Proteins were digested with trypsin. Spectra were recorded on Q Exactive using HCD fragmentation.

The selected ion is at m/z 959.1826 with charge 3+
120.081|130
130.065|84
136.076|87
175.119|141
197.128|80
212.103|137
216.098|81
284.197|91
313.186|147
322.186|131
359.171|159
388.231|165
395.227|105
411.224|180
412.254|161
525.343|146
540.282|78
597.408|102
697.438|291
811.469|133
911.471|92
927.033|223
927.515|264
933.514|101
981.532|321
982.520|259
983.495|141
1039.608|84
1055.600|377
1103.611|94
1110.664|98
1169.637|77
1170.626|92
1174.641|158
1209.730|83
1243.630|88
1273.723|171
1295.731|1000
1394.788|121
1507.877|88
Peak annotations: 175.119 (y1 +R) | 388.231 (y3 +NV) | 697.438 (y6 +PVI) | 811.469 (y7 +N) | 1055.600 (y9 +PF) | 1169.637 (y10 +N) | 322.186 (b3 +ALH) | 911.471 (b8) | 982.520 (b9 +A) | 540.282 (b10++ +P) | 359.171 (int. NPF) | 411.224 (int. PVVD) | 120.081 (F immonium)
Leading candidate: ALHINTNFAPVVDVNTNPFNPVINVR (0.90)
Molecular formula: C130H203N37O37
Cleavages seen: 10 of 25
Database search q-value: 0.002
Measured neutral mass: 2874.526 Da